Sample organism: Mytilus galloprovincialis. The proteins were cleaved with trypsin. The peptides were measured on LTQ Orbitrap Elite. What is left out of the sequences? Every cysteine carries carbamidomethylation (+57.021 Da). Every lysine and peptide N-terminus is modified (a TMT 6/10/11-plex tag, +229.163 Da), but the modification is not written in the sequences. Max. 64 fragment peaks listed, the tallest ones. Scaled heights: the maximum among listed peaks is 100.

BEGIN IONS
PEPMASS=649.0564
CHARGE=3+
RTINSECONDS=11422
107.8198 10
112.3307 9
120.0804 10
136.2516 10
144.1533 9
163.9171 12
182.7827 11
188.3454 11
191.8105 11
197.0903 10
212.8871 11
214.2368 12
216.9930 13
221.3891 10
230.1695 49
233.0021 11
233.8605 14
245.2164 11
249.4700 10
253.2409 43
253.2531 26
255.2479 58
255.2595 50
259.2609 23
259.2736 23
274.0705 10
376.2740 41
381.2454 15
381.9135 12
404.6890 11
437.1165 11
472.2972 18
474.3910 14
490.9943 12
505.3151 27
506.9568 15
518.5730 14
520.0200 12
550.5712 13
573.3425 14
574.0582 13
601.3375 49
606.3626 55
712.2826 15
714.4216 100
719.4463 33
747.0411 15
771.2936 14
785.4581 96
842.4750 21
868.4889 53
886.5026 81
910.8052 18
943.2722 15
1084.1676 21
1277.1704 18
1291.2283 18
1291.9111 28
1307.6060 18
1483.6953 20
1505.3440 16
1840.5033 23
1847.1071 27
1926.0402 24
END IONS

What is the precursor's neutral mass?
(m/z − 1.00728) × 3 = 1944.147 Da.

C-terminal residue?
Lysine (K).

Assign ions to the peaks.
230.1695 (cleaved tag), 376.2740 (y1), 472.2972 (b2), 505.3151 (y2), 573.3425 (a3), 601.3375 (b3), 606.3626 (y3), 714.4216 (b4), 719.4463 (y4), 785.4581 (b5), 868.4889 (b6-H2O), 886.5026 (b6)

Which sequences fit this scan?
IEELATLVQLTEK (0.99)

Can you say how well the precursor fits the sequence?
Error -3.9 ppm vs. calculated m/z 649.0589.

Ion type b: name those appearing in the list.
b2, b3, b4, b5 and b6.

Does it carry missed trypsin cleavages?
Zero missed sites.